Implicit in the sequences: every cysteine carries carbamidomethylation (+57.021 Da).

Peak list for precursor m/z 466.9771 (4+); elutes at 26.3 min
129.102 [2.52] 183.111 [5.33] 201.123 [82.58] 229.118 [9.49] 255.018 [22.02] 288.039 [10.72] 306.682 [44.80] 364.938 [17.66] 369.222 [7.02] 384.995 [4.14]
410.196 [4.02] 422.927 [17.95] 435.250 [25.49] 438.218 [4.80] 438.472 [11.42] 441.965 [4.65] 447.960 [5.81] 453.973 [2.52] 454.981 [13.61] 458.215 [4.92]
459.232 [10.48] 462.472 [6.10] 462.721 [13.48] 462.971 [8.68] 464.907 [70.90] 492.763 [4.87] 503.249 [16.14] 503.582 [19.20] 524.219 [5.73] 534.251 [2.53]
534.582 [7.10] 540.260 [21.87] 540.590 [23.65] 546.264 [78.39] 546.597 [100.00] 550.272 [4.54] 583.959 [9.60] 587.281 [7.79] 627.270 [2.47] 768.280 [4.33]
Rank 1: DLEDHRDDKESRPPR - 99%
Mods: none
Formula: C75H121N27O29
Error: -1.6 ppm
Protein: Histone-lysine N-methyltransferase EZH2 (EZH2, Q15910)
Location: 202-216
Taxon: Homo sapiens
Observed mass: 1863.879 Da
Peak identities: 201.123: a2, 229.118: b2, 306.682: y5++, 369.222: y3, 435.250: y7++, 438.218: y14++++, 462.472: prec-H2O++++, 462.721: prec-NH3++++, 462.971: prec-NH3++++ iso1, 464.907: y11+++, 492.763: y8++, 503.249: y12+++, 503.582: y12+++ iso1, 524.219: DHRD internal, 546.264: y13+++, 546.597: y13+++ iso1, 550.272: y9++, 583.959: y14+++, 627.270: b10++

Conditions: The sample material stems from Homo sapiens. The sample was digested using trypsin. Fragmentation mode: HCD.